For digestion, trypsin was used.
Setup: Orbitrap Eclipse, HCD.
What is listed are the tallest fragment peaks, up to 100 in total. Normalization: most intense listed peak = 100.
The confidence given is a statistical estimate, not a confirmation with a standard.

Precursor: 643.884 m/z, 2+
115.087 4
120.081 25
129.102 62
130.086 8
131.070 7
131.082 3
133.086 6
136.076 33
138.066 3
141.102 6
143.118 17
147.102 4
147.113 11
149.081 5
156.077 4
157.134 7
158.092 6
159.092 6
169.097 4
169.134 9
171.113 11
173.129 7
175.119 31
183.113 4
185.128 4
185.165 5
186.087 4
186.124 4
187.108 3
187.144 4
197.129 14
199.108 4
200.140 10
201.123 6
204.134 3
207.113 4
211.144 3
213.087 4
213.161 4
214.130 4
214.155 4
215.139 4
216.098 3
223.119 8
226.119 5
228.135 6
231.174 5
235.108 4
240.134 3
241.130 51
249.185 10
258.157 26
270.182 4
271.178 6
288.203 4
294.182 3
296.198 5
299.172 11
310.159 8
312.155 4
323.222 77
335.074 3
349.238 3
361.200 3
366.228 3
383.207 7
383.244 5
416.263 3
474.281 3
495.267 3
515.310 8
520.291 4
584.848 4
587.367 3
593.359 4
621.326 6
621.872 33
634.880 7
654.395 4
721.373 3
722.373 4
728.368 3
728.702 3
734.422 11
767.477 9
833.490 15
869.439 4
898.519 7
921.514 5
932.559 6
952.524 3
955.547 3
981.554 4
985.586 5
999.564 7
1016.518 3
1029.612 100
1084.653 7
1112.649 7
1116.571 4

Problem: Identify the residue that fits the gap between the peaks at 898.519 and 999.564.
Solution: Subtraction gives 101.045, which matches the residue mass of threonine (T) (101.048).

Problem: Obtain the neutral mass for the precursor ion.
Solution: By the relation M = (m/z − 1.00728) × 2, M is 1285.753 Da.

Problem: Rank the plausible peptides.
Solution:
  TRPVVTIMTLR, 99%

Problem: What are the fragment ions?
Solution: 1029.61 = y9 | 241.13 = b2-NH3 | 175.12 = y1 | 258.16 = b2 | 833.49 = y7 | 734.42 = y6 | 767.48 = b7 | 515.31 = y9++ | 999.56 = b9 | 634.88 = precursor-H2O++ | 1084.65 = a10 | 898.52 = b8 | 1112.65 = b10 | 271.18 = y2-NH3 | 158.09 = y1-NH3 | 932.56 = y8 | 296.20 = PVV internal | 593.36 = y10++ | 981.55 = b9-H2O | 654.40 = b6 | 584.85 = y10-NH3++ | 520.29 = y4 | 288.20 = y2

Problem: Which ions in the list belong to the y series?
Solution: y1, y2, y4, y6, y7, y8, y9 and y10.

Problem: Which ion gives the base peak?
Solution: m/z 1029.612 is labelled y9, which refers to the last 9 residues (PVVTIMTLR), charge 1+.

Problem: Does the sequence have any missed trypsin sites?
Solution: Missed cleavages: none.

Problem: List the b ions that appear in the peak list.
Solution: b2, b6, b7, b8, b9 and b10.